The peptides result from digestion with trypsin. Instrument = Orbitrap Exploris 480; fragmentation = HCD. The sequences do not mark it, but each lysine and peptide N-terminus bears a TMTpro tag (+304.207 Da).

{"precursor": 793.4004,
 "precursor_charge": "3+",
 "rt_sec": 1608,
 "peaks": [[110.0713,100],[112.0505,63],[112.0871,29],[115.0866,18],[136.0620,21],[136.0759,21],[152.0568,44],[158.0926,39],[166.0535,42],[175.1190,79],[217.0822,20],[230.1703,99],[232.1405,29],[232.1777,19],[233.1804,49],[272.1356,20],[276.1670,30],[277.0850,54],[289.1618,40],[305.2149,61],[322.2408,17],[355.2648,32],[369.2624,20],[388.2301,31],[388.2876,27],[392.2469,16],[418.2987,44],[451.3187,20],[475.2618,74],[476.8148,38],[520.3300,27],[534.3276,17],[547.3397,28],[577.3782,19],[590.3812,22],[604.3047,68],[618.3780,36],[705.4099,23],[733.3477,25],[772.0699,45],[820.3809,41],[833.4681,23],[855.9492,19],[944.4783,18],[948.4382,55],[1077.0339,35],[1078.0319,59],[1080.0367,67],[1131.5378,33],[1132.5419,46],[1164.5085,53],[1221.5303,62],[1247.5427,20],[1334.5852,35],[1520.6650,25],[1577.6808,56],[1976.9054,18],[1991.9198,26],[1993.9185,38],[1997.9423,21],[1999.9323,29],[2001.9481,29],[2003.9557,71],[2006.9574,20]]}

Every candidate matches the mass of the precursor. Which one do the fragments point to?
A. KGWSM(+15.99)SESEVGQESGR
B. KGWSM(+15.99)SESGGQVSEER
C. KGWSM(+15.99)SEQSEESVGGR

KGWSM(+15.99)SEQSEESVGGR, labeled C.

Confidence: 0.99
Marked peaks: 112.0871 imm R-NH3; 158.0926 y1-NH3; 175.1190 y1; 232.1405 y2; 272.1356 y3-NH3; 289.1618 y3; 305.2149 cleaved tag; 369.2624 b1++; 388.2301 y4; 475.2618 y5; 534.3276 b4++; 604.3047 y6; 733.3477 y7; 772.0699 precursor-CH4SO+++; 820.3809 y8; 948.4382 y9; 1164.5085 y11; 1247.5427 y12-CH4SO; 1334.5852 y13-CH4SO; 1520.6650 y14-CH4SO; 1577.6808 y15-CH4SO